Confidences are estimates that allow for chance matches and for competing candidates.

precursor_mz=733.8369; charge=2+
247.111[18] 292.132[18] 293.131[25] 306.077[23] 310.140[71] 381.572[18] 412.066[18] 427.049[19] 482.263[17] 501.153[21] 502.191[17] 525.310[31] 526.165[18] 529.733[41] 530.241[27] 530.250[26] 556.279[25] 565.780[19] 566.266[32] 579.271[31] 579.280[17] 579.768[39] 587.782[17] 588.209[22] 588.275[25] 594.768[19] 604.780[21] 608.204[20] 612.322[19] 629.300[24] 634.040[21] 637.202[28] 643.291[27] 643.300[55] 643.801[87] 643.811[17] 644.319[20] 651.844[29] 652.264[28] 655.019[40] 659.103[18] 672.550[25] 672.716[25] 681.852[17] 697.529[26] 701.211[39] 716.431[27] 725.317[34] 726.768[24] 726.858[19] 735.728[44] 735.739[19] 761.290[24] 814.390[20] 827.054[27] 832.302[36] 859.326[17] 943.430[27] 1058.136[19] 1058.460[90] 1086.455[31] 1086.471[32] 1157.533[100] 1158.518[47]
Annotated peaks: y2 = 310.140, b5 = 525.310, b8 = 814.390, b9 = 943.430, b10 = 1058.460, b10++ = 529.733, b11 = 1157.533, b11++ = 579.271, b12++ = 643.300, precursor-NH3++ = 725.317, b11++ M+1 = 579.768, b12++ M+1 = 643.801
Ranked matches:
  AKPEVSSDEDVQY (firm, 99%)
Modified residues: none; Calculated monoisotopic mass: 1465.6573 Da; Precursor mass error: +1.3 ppm; Bonds covered: 6 of 12; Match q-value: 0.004; Source protein: Trifunctional enzyme subunit alpha, mitochondrial (Hadha, Q8BMS1); Observed mass: 1465.659 Da

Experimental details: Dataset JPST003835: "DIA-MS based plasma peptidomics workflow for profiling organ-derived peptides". Sample origin: Mus musculus. Recorded for this sample: material: liver; extract: endogenous peptide extract. Digestion enzyme: none used. Acquisition instrument: timsTOF HT.